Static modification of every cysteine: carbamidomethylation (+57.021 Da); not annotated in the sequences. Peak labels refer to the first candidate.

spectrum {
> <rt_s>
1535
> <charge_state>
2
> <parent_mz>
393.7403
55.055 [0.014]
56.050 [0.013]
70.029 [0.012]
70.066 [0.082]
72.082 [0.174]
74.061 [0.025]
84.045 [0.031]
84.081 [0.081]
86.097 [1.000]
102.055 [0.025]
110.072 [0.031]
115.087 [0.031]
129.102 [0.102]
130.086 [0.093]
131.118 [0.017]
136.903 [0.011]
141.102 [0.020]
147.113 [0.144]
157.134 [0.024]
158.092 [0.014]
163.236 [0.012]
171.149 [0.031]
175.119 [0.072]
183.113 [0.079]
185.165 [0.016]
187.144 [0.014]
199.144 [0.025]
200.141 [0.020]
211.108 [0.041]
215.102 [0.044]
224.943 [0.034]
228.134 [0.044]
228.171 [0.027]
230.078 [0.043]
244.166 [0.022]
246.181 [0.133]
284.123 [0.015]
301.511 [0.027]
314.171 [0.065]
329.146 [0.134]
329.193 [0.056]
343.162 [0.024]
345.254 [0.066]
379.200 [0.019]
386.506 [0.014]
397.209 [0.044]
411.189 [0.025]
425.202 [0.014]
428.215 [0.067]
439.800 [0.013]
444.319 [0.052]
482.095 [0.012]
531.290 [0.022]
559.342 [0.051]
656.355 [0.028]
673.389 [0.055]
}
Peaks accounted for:
86.097,imm L/I
72.082,imm V
147.113,y1
329.146,int NDV
246.181,y2
129.102,y1-H2O
130.086,y1-NH3
84.081,imm K-NH3
428.215,int NDVV
345.254,y3
314.171,int DVV
673.389,y6
444.319,y4
559.342,y5
228.134,b2
215.102,int DV
230.078,int ND
211.108,b2-NH3
171.149,int VV-CO
656.355,y6-NH3
228.171,y2-H2O
199.144,int VV
343.162,b3
200.141,a2
425.202,b4-NH3
Candidates:
#1 LNDVVVK | 0.99
PTMs: none | Elemental formula: C35H63N9O11 | Explained intensity: 75% | Cleavages seen: 6 of 6 | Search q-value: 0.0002 | Source protein: Large ribosomal subunit protein uL30 (rpmD, A0ABY6IDS8) | Organism: Streptomyces peucetius | Precursor neutral mass: 785.466 Da

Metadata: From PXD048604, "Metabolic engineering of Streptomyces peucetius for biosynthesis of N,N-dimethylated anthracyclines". The analysed material came from Streptomyces peucetius subsp. caesius. Digestion protease: trypsin. For these measurements the instrument was Q Exactive HF and fragmentation was done by HCD.